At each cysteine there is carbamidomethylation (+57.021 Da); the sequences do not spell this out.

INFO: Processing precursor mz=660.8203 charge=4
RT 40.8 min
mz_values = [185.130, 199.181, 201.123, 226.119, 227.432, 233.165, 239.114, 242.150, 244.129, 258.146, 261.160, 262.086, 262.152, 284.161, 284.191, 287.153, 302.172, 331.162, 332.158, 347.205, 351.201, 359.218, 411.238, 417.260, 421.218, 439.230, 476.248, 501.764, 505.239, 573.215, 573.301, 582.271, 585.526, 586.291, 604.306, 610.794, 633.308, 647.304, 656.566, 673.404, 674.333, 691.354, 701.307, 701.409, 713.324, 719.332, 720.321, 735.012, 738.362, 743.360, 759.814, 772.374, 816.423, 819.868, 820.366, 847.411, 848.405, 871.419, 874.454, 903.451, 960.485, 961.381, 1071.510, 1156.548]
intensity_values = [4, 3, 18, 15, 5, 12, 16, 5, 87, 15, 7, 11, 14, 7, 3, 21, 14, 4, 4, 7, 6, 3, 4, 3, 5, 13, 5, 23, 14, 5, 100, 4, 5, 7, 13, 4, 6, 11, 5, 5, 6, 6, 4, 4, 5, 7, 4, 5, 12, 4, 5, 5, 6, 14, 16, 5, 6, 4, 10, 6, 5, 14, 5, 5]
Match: SLTHFDAQGQAHMVDVSDKPETAR - 99%
Calculated mass: 2639.2398 Da | Bond coverage: 12 of 23 | Source protein: Cyclic pyranopterin monophosphate synthase (moaC, A1B3Y8) | Position in protein: 2-25 | Taxon: Paracoccus denitrificans | Residues the ladder does not order: S1-L2, F5-A11, M13-D15, T22-R24
Marked peaks: 347.205 = y3+ | 476.248 = y4+ | 573.301 = y5+ | 287.153 = y5++ | 351.201 = y6++ | 816.423 = y7+ | 903.451 = y8+ | 501.764 = y9++ | 674.333 = y12++ | 585.526 = y21++++ | 201.123 = b2+ | 302.172 = b3+ | 439.230 = b4+ | 1156.548 = b11+ | 647.304 = b12++ | 819.868 = b15++ | 284.161 = b3-H2O+ | 421.218 = b4-H2O+ | 411.238 = a4+ | 656.566 = p-NH3++++ | 239.114 = internal-TH | 244.129 = internal-DK | 331.162 = internal-SDK | 820.366 = b15++ isotope

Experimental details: Sampled organism(s): Paracoccus denitrificans PD1222. Sample conditions: strain: PD1222; material: cells; time: mid-exponential phase; extract: SDS lysate, tryptic peptides (SP3). The enzyme used for digestion was trypsin. The data come from Q Exactive.